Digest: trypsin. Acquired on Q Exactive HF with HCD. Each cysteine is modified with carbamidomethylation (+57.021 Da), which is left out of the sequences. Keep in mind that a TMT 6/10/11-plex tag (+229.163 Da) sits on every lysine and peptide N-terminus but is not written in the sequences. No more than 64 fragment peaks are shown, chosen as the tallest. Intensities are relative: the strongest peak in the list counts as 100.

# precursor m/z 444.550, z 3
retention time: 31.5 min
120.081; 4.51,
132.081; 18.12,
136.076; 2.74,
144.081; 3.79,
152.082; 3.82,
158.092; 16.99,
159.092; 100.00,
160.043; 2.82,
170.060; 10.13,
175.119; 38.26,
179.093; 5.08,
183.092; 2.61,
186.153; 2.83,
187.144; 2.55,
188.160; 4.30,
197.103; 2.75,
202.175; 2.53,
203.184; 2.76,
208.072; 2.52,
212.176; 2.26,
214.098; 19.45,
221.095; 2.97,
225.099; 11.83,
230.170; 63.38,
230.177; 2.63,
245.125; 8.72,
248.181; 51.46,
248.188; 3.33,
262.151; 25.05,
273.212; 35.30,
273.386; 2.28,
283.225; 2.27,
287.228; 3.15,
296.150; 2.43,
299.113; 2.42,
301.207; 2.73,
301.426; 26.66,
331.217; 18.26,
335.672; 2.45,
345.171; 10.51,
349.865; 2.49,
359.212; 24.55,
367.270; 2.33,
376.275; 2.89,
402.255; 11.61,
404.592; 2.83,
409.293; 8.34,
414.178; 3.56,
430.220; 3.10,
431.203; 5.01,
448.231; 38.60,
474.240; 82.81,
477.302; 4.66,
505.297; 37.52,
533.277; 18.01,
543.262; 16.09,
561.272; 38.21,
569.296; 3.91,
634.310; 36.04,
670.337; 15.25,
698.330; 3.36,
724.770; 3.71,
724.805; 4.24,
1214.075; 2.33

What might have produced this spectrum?
EDSHWWSR
Assignment confidence: 0.99

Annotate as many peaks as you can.
175.119 y1+
262.151 y2+
448.231 y3+
634.310 y4+
359.212 b1+
474.240 b2+
561.272 b3+
698.330 b4+
158.092 y1-NH3+
245.125 y2-NH3+
430.220 y3-H2O+
431.203 y3-NH3+
543.262 b3-H2O+
331.217 a1+
533.277 a3+
670.337 a4+
197.103 int. SH-CO
225.099 int. SH
159.092 Imm-W
230.170 whole tag

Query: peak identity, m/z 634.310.
m/z 634.310 corresponds to y4+, i.e. the last 4 residues (WWSR), charge 1+.

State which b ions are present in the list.
b1, b2, b3 and b4.

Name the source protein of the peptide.
Mitochondrial inner membrane m-AAA protease component AFG3L2 (Afg3l2, Q8JZQ2), residues 122 to 129.

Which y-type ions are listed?
y1, y2, y3 and y4.